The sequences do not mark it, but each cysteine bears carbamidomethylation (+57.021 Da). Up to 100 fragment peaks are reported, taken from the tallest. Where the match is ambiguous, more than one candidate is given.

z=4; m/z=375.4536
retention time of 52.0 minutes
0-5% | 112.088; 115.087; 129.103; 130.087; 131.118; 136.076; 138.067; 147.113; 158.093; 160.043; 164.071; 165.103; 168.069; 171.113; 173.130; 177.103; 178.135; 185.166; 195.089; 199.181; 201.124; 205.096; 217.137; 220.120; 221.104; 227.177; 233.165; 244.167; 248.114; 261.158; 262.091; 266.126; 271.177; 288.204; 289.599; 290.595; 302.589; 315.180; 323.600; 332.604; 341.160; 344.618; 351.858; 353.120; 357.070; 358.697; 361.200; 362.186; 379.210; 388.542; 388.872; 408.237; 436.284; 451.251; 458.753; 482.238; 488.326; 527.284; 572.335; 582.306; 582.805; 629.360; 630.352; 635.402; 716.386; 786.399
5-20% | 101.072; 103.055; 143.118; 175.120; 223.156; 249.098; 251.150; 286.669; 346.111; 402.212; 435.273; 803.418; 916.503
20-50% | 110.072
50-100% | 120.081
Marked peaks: imm Q at 101.07, imm H at 110.07, imm R-NH3 at 112.09, imm F at 120.08, int(GL-CO) at 143.12, y1-NH3 at 158.09, int(GL) at 171.11, int(LS-CO) at 173.13, y1 at 175.12, a2 at 177.10, int(GH) at 195.09, int(LS) at 201.12, b2 at 205.10, int(HL-CO) at 223.16, int(HL) at 251.15, int(QH) at 266.13, y2-NH3 at 271.18, y4^2 at 286.67, y2 at 288.20, y5^2 at 315.18, y9^3 at 351.86, y6^2 at 358.70, int(LQH) at 379.21, y7^2 at 402.21, y3 at 435.27, y12^3 at 451.25, y8^2 at 458.75, y9^2 at 527.28, y4 at 572.34, y10-H2O^2 at 582.31, y10-NH3^2 at 582.81, y6 at 716.39, y7 at 803.42, y8 at 916.50
Possible peptides: {"FGLQHLSSGHFLR": "99%"}
Formula: C69H103N21O17
Precursor error: +0.8 ppm
Intensity explained: 71%
From protein: Adenylate kinase 4, mitochondrial (AK4, P27144)
Position in protein: 29-41
Species: Homo sapiens

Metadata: Species of origin: Homo sapiens. Conditions of this sample: material: liver tissue; method: LC-MS/MS, Q Exactive HF. Fragmentation by HCD.